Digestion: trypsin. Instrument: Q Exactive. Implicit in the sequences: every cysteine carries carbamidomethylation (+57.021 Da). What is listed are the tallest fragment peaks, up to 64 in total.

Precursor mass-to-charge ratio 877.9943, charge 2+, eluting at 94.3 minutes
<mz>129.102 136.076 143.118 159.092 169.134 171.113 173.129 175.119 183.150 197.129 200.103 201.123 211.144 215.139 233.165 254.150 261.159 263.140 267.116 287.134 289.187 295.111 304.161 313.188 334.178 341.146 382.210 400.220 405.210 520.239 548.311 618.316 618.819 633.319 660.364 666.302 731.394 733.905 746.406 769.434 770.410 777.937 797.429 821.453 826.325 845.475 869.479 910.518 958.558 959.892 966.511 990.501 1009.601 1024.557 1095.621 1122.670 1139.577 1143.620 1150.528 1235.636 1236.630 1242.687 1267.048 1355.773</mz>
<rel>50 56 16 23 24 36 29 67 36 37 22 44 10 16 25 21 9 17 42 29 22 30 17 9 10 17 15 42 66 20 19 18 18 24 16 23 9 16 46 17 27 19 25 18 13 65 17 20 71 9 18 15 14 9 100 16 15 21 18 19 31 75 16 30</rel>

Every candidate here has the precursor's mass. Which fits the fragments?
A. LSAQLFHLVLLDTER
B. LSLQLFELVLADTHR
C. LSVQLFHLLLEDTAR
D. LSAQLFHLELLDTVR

Choose A, LSAQLFHLVLLDTER. How many b and y ions does each candidate match? 19 for A, 4 for B, 4 for C and 14 for D.

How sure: 99%
Peaks accounted for:
173.129,a2
175.119,y1
200.103,internal AQ
201.123,b2
233.165,internal LF-28
254.150,b3-18
261.159,internal LF
287.134,y2-17
304.161,y2
313.188,internal AQL
382.210,b4-18
400.220,b4
405.210,y3
520.239,y4
548.311,y9(2+)
633.319,y5
733.905,y12-17(2+)
746.406,y6
769.434,a7
777.937,y13(2+)
797.429,b7
821.453,y14(2+)
845.475,y7
869.479,parent-17(2+)
910.518,b8
958.558,y8
1095.621,y9
1122.670,b10
1242.687,y10
1355.773,y11